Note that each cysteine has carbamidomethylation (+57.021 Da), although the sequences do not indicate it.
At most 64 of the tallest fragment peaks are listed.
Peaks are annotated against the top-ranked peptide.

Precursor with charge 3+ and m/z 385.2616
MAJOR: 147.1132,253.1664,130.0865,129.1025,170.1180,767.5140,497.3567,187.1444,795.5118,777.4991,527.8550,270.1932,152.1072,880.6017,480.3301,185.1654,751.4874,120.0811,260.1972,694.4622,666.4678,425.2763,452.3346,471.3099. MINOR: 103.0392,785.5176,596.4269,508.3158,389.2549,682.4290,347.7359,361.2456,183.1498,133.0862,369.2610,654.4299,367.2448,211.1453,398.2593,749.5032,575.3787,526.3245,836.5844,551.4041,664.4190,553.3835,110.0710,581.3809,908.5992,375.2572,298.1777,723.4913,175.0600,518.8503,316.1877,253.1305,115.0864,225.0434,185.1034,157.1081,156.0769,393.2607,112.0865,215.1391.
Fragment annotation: 147.11 -> y1 +K, 260.20 -> y2 +I, 361.25 -> y3 +T, 575.38 -> y4 +K[+86.0368], 785.52 -> y6 +PL, 393.26 -> y6^2, 471.31 -> y7^2 +R, 527.86 -> y8^2 +L, 369.26 -> b3 +VLR, 129.10 -> y1-H2O, 130.09 -> y1-NH3, 767.51 -> y6-H2O, 518.85 -> y8-H2O^2, 185.17 -> a2, 367.24 -> internal-LRP, 425.28 -> internal-PLK[+86.0368], 480.33 -> internal-LRPL, 526.32 -> internal-PLK[+86.0368]T, 581.38 -> internal-RPLK[+86.0368], 112.09 -> Imm-R-NH3
Candidate: VLRPLK[+86.0368]TIK (90%)
Modifications: hydroxyisobutyrylation on K6
Chemical formula: C54H100N14O13
Cleavages seen: 7 of 8
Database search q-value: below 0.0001

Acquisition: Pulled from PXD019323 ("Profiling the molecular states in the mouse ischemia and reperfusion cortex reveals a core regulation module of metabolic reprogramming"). Organism(s): Mus musculus. Peptides were generated by digestion with trypsin. The fragmentation method was HCD, and the measurements were made on Q Exactive Plus.